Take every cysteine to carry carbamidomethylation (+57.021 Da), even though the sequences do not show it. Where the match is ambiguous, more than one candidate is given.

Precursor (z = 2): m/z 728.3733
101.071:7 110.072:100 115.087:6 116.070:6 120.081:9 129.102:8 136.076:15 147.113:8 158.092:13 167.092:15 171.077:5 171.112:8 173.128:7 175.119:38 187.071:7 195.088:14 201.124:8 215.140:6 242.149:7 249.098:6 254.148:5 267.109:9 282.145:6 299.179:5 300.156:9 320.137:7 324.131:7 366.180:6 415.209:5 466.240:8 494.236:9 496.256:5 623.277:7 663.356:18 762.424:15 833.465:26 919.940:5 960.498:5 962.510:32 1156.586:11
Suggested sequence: (ac)-GSLGHEAVAAAQFR
Assignment confidence: 99%
Next best: none found
Chemical formula: C63H98N20O20
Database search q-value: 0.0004
Protein match: Pentacotripeptide-repeat region of PRORP domain-containing protein (CHLRE_01g068012v5, A0A2K3E8H3)
Protein's organism: Chlamydomonas reinhardtii
Precursor neutral mass: 1454.732 Da
Order not shown by the fragments: G1-S2, G4-H5, A9-F13
Identified fragments: 101.071 imm(Q) | 110.072 imm(H) | 120.081 imm(F) | 158.092 y1-NH3 | 167.092 int GH-CO | 171.112 int LG | 173.128 int SL-CO | 175.119 y1 | 187.071 b2 | 195.088 int GH | 201.124 int SL | 242.149 int AVA | 249.098 int HE-H2O | 267.109 int HE | 282.145 b3-H2O | 300.156 b3 | 324.131 int GHE | 466.240 a5 | 494.236 b5 | 623.277 b6 | 663.356 y6 | 762.424 y7 | 833.465 y8 | 962.510 y9 | 1156.586 y11

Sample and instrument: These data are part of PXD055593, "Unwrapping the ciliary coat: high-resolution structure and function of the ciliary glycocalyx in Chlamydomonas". Origin (species): Chlamydomonas reinhardtii. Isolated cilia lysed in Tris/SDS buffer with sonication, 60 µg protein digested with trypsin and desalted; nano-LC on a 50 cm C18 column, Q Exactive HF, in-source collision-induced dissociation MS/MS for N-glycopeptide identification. Sample details: strain: M32; genotype: wild type; material: isolated cilia. Digest: trypsin. Instrument: Q Exactive HF, HCD.